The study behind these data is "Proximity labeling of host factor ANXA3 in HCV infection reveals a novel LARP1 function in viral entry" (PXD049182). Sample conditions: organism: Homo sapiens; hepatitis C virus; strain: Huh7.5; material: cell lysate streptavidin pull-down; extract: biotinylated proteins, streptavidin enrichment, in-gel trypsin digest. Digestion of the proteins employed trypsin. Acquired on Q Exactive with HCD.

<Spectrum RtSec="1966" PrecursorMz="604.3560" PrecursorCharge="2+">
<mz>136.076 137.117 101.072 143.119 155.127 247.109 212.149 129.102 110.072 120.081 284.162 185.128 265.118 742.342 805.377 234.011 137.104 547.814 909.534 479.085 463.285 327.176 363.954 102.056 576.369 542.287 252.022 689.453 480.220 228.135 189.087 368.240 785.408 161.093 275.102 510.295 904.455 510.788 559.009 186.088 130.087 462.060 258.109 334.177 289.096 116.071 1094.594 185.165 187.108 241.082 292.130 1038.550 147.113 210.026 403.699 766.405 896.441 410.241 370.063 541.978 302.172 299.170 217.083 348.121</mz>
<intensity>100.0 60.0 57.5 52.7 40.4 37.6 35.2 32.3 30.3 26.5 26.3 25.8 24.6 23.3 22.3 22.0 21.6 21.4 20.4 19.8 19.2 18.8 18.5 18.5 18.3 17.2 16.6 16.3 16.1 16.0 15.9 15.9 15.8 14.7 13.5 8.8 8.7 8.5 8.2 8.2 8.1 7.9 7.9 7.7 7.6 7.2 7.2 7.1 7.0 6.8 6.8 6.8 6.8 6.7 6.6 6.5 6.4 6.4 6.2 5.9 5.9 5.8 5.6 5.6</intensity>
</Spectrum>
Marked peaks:
- 155.127: y1
- 212.149: y2
- 327.176: y3
- 463.285: y4
- 576.369: y5
- 689.453: y6
- 909.534: y8
- 547.814: y10^2
- 299.170: b3
- 137.117: y1-H2O
- 510.295: y9-H2O^2
- 510.788: y9-NH3^2
- 143.119: a2
- 334.177: int(GYL)
- 101.072: immonium Q
- 136.076: immonium Y
Putative peptide: IGQGYLIK(+8.01)DGK(+8.01)
Confidence: 0.99
PTMs: a heavy SILAC label on K8 and a heavy SILAC label on K11
Molecular formula: C42[13C]12H90N10[15N]4O16
Precursor error: +2.6 ppm
Explained intensity: 42%
Bonds covered: 8 of 10
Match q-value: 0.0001
Neutral mass: 1206.697 Da